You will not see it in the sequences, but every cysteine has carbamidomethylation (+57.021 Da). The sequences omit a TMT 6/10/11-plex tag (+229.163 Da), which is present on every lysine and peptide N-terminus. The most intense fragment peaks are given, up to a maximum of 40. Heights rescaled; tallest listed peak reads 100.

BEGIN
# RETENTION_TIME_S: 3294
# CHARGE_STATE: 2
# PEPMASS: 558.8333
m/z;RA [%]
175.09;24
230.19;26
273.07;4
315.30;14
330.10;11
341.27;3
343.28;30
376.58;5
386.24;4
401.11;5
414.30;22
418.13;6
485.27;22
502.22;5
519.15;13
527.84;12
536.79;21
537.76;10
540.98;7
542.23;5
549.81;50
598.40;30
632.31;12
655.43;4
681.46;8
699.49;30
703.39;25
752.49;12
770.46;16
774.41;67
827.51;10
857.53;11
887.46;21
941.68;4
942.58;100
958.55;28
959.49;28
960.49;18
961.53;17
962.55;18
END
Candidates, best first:
1. LAALTAGDR, 99%
Mods: only the fixed ones
Formula: C45[13C]4H86N13[15N]O15
Mass error: +1.7 ppm
Cleavages seen: 8 of 8
Protein match: Carnitine O-palmitoyltransferase 1, liver isoform (CPT1A, P50416)
Location: 380-388
Species: Homo sapiens
Neutral mass: 1115.652 Da
Annotation:
  175.09 y(1)+
  418.13 y(4)+
  519.15 y(5)+
  632.31 y(6)+
  703.39 y(7)+
  774.41 y(8)+
  343.28 b(1)+
  414.30 b(2)+
  485.27 b(3)+
  598.40 b(4)+
  699.49 b(5)+
  770.46 b(6)+
  827.51 b(7)+
  942.58 b(8)+
  273.07 y(2)-NH3+
  330.10 y(3)-NH3+
  401.11 y(4)-NH3+
  502.22 y(5)-NH3+
  681.46 b(5)-H2O+
  752.49 b(6)-H2O+
  315.30 a(1)+
  386.24 a(2)+
  549.81 parent-H2O++

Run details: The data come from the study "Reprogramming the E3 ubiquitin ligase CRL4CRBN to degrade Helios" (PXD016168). Biological source: Homo sapiens. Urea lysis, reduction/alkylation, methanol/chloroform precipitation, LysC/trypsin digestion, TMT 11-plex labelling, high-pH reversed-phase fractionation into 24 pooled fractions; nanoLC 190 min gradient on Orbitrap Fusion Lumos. Recorded for this sample: run type: fraction series; strain: Jurkat; material: cells; health: T-cell acute lymphoblastic leukemia cell line; time: 4 hours; tmt channels: vehicle (DMSO) x3, ALV1 1 µM, ALV2 1 µM; fraction: 2. enzyme=trypsin. Recorded with CID fragmentation (instrument: Orbitrap Fusion Lumos). Fragment m/z values are accurate only to about 0.5.